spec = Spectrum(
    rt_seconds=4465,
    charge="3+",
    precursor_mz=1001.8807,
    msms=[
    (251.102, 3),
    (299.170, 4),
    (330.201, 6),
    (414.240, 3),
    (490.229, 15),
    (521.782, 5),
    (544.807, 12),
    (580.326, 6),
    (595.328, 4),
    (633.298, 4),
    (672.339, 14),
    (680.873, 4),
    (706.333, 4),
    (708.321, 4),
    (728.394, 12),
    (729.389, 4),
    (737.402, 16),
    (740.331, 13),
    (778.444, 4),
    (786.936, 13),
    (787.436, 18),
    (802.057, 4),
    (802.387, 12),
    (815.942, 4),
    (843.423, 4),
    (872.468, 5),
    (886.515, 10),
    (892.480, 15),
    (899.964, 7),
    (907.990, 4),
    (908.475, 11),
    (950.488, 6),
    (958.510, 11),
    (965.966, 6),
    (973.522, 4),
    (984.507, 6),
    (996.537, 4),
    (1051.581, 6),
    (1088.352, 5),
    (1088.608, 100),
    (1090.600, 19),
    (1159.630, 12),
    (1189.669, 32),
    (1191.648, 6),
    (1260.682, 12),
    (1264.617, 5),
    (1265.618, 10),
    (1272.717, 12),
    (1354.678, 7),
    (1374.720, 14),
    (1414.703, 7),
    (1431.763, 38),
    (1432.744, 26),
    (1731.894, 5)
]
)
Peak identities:
778.444	y7
892.480	y8
1088.608	y10
544.807	y10++
1189.669	y11
595.328	y11++
1260.682	y12
1374.720	y13
1431.763	y14
1731.894	y17
414.240	b3
787.436	b6
886.515	b7
973.522	b8
1159.630	b10
580.326	b10++
1272.717	b11
737.402	b13++
786.936	b14++
872.468	b16++
907.990	b17++
958.510	b18++
1414.703	y14-NH3
521.782	b9-H2O++
728.394	b13-H2O++
299.170	int(NAI)
Interpretation: RKEPLYVSSVISNVGNATPVNAYNAIVK
Posterior probability: 0.90
Monoisotopic mass: 3002.6189 Da; Precursor mass error: +0.4 ppm; Matched intensity: 63%; Backbone bonds with an ion: 14 of 27; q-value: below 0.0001; From protein: Uncharacterized protein (A0A7M7H5T0); Protein's organism: Nasonia vitripennis; Measured neutral mass: 3002.620 Da; Residues the ladder does not order: R1-E3, P4-Y6, S9-V10, S12-N13, P19-V20, A22-K28

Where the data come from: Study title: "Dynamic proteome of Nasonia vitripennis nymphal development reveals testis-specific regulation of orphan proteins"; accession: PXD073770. The sample is from Nasonia vitripennis. Digestion: trypsin. Which instrument? Q Exactive HF.